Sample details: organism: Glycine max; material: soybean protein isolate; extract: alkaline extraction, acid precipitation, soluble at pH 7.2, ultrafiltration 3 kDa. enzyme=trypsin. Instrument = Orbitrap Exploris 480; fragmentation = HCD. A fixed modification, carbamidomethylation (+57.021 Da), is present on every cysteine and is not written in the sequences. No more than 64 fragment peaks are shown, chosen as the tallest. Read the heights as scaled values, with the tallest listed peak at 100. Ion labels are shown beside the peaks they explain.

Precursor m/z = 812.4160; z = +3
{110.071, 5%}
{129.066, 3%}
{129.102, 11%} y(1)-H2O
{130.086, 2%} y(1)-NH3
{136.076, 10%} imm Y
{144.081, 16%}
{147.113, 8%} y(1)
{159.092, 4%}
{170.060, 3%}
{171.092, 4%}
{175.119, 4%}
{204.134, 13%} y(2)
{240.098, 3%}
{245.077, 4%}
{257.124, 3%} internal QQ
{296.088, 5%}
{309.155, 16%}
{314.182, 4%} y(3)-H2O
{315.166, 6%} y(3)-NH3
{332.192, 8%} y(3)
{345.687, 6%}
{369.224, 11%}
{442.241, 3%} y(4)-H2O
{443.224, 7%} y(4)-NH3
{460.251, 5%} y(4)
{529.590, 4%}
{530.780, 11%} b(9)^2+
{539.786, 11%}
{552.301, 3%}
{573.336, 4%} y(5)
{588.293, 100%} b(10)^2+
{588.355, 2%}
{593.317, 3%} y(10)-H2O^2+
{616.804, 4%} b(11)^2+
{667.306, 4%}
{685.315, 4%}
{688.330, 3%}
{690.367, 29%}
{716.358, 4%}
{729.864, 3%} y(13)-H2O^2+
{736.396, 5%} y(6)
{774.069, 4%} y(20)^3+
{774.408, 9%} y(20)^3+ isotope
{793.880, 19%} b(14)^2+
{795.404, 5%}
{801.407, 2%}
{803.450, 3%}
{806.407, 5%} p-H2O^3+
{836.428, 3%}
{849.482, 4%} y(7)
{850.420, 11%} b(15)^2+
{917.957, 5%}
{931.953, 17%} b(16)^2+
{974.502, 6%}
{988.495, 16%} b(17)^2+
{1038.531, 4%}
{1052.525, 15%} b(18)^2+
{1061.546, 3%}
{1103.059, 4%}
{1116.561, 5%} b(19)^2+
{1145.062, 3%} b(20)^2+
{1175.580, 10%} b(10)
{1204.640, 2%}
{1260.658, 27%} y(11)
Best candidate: N[Deamidated]ALRRPSYTN[Deamidated]GPQEIYIQQGK
Chance of being right: 90%
Modifications: deamidation on N1 and deamidation on N10 | Mass error: +0.9 ppm | Matched intensity: 66% | Source protein: Glycinin G1 (GY1, P04776) | Protein positions: 77-97 | Order taken from the database: A2-T9, P12-E14